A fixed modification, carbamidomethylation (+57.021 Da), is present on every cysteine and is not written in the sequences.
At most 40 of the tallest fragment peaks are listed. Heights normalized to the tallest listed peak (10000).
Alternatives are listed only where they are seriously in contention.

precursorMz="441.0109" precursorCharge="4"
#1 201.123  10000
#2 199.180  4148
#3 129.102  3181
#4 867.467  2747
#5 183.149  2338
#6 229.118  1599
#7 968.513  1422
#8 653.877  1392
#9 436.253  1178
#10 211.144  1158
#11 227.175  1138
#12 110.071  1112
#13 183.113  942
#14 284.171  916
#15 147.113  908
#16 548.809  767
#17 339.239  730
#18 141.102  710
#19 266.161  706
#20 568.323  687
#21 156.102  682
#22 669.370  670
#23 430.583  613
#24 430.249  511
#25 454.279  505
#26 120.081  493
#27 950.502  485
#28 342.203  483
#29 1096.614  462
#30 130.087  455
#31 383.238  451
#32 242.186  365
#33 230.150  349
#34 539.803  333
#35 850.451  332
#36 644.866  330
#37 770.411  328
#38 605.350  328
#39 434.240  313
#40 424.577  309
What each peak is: 147.113 y1 +K | 284.171 y2 +H | 383.238 y3 +V | 454.279 y4 +A | 568.323 y5 +N | 669.370 y6 +T | 770.411 y7 +T | 867.467 y8 +P | 434.240 y8(2+) | 968.513 y9 +T | 1096.614 y10 +K | 548.809 y10(2+) | 605.350 y11(2+) +I | 653.877 y12(2+) +P | 436.253 y12(3+) | 229.118 b2 +DL | 342.203 b3 +L | 129.102 y1-H2O | 130.087 y1-NH3 | 266.161 y2-H2O | 850.451 y8-NH3 | 950.502 y9-H2O | 539.803 y10-H2O(2+) | 644.866 y12-H2O(2+) | 201.123 a2 | 183.149 internal-LP-CO | 199.180 internal-LL-CO | 211.144 internal-LP | 227.175 internal-LL | 230.150 internal-KT | 242.186 internal-IK | 339.239 internal-PIK | 110.071 H immonium
Candidate: DLLLPIKTPTTNAVHK, 0.99
Elemental formula: C80H137N21O23
Monoisotopic mass: 1760.0196 Da
Share of listed intensity explained: 91%
Cleavages seen: 14 of 15
Order not shown by the fragments: D1-L2

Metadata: Source organism: Homo sapiens. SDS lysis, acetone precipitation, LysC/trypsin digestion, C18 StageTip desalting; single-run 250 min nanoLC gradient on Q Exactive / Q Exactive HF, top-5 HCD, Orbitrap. Experimental condition: material: cell line; strain: PEO4. Protein cleavage by trypsin. Frag. method: HCD.